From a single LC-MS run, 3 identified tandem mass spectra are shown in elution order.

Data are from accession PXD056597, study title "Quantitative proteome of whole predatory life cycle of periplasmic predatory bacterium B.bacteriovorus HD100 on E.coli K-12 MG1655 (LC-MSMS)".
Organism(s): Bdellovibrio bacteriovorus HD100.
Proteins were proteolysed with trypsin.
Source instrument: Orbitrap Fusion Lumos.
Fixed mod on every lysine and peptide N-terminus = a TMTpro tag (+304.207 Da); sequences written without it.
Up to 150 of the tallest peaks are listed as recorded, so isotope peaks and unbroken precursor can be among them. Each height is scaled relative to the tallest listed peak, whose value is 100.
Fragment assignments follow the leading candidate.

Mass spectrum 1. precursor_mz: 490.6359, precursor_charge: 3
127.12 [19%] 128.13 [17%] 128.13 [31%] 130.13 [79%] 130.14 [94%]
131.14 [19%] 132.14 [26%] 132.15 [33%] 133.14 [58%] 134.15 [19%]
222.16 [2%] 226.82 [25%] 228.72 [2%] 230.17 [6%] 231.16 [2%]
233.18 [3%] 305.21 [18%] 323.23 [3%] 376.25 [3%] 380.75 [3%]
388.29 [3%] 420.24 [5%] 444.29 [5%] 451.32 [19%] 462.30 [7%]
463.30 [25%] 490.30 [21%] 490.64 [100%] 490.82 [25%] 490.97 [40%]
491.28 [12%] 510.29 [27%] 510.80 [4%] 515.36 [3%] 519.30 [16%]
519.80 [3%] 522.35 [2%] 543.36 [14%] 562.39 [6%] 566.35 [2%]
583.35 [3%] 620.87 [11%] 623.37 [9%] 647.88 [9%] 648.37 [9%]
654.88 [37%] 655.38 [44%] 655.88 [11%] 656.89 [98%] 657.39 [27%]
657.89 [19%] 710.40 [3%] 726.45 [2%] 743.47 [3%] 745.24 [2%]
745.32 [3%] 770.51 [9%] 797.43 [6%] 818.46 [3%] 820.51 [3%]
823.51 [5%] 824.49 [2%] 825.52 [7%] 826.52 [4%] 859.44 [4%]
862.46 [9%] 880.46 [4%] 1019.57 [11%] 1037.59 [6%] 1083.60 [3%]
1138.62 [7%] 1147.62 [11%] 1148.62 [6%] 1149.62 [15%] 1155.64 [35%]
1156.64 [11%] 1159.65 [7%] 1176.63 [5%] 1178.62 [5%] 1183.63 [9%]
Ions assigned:
reporter ion: 127.12
reporter ion: 128.13
reporter ion: 128.13
reporter ion: 130.13
reporter ion: 130.14
reporter ion: 131.14
reporter ion: 132.14
reporter ion: 132.15
reporter ion: 133.14
reporter ion: 134.15
b1²⁺: 231.16
whole tag: 305.21
b4²⁺: 380.75
y1: 451.32
precursor³⁺: 490.64
precursor³⁺ M+1: 490.97
b7²⁺: 510.29
b7²⁺ M+1: 510.80
b2-NH3: 543.36
y2: 566.35
y3: 623.37
y4: 710.40
b4-NH3: 743.47
y5: 797.43
b7: 1019.57
Assignment: RVLSSGDK (near certain)

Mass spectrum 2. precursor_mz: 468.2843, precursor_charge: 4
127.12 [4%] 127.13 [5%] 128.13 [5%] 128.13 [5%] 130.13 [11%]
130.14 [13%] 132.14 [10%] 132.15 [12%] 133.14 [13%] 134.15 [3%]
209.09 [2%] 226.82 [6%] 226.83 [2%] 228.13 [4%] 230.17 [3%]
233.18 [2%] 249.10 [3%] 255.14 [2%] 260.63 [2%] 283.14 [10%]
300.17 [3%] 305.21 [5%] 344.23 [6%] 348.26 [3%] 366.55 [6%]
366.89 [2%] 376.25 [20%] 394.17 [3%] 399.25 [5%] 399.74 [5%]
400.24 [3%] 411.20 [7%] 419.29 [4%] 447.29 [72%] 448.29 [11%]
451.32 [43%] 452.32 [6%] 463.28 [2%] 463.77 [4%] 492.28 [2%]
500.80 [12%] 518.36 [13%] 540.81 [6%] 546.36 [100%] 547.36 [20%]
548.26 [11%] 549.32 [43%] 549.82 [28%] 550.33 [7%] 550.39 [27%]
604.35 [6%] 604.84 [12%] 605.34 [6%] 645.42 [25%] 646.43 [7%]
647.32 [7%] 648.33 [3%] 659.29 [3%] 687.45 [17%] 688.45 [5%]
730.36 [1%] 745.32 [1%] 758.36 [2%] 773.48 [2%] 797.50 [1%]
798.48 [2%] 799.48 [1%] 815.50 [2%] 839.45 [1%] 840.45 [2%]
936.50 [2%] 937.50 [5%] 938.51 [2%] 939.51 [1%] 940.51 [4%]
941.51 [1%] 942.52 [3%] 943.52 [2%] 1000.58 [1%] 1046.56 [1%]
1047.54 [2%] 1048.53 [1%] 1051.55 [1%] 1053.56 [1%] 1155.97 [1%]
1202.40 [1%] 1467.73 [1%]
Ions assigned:
reporter ion: 127.12
reporter ion: 127.13
reporter ion: 128.13
reporter ion: 128.13
reporter ion: 130.13
reporter ion: 130.14
reporter ion: 132.14
reporter ion: 132.15
reporter ion: 133.14
reporter ion: 134.15
int(VQ): 228.13
int(QPG): 283.14
whole tag: 305.21
y3²⁺: 344.23
a1: 348.26
y7³⁺: 366.55
y7³⁺ M+1: 366.89
b1: 376.25
y4-NH3²⁺: 399.74
y4-NH3²⁺ M+1: 400.24
int(QPGQ): 411.20
a2: 419.29
b2: 447.29
b2 M+1: 448.29
y1: 451.32
y1 M+1: 452.32
y6-NH3²⁺: 492.28
y6²⁺: 500.80
a3: 518.36
y7-NH3²⁺: 540.81
b3: 546.36
b3 M+1: 547.36
int(PGQQH): 548.26
y7²⁺: 549.32
y7²⁺ M+1: 549.82
y7²⁺ M+2: 550.33
y2: 550.39
y8-NH3²⁺: 604.84
y8-NH3²⁺ M+1: 605.34
b4: 645.42
b4 M+1: 646.43
int(PGQQHV): 647.32
int(PGQQHV) M+1: 648.33
y3: 687.45
y3 M+1: 688.45
b5: 773.48
y4-H2O: 797.50
y4-NH3: 798.48
y4-NH3 M+1: 799.48
y4: 815.50
y6: 1000.58
Assignment: AAVVQPGQQHVK (near certain)

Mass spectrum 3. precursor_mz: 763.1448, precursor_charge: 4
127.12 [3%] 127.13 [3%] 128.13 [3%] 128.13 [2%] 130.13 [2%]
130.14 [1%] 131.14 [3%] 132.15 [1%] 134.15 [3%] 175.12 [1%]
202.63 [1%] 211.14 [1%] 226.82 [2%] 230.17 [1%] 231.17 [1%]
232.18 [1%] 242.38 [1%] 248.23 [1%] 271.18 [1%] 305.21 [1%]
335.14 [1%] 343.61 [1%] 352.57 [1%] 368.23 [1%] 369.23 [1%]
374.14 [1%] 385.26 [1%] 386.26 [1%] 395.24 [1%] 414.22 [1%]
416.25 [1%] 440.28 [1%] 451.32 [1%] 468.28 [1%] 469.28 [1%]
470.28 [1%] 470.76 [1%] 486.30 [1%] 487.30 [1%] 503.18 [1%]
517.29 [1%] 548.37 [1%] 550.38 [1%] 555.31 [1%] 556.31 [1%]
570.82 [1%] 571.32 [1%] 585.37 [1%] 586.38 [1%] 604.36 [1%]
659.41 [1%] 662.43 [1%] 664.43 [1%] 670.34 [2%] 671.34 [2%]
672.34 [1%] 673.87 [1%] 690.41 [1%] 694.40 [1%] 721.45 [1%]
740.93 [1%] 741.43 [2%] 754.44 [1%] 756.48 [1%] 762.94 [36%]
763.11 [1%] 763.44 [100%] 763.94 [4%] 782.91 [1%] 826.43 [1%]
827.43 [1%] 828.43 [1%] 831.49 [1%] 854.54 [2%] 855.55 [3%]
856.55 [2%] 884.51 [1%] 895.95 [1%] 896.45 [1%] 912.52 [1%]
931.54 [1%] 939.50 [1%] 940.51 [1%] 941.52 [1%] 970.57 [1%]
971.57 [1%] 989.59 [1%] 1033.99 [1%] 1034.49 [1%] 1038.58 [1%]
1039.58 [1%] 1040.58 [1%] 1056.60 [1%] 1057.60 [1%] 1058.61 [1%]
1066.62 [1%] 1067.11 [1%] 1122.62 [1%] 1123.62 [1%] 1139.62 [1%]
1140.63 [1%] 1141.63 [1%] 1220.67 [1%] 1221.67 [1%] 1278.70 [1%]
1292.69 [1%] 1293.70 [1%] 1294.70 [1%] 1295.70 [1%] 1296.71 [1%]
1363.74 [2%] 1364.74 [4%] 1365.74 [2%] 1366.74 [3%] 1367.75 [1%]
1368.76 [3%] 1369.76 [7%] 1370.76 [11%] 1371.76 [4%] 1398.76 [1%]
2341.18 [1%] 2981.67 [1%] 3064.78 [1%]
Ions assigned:
reporter ion: 127.12
reporter ion: 127.13
reporter ion: 128.13
reporter ion: 128.13
reporter ion: 130.13
reporter ion: 130.14
reporter ion: 131.14
reporter ion: 132.15
reporter ion: 134.15
whole tag: 305.21
y1: 451.32
a3: 548.37
y2: 550.38
y3: 664.43
b10²⁺: 673.87
b4: 690.41
y4: 721.45
b12²⁺: 782.91
y5: 884.51
b14²⁺: 895.95
b14²⁺ M+1: 896.45
b7: 989.59
b16²⁺: 1033.99
b16²⁺ M+1: 1034.49
Assignment: GLTNVTVGYHMSPEM(+15.99)EVYGNVK (very likely)
Likely interfering peptide: YSDVGLVTPLR, charge 2, m/z 762.44; its peaks: y1 175.12, y3 385.26, y4 486.30, b2 555.31, y5 585.37, b3 670.34, b5 826.43, y8 854.54, b6 939.50, b7 1038.58, y10 1056.60, b8 1139.62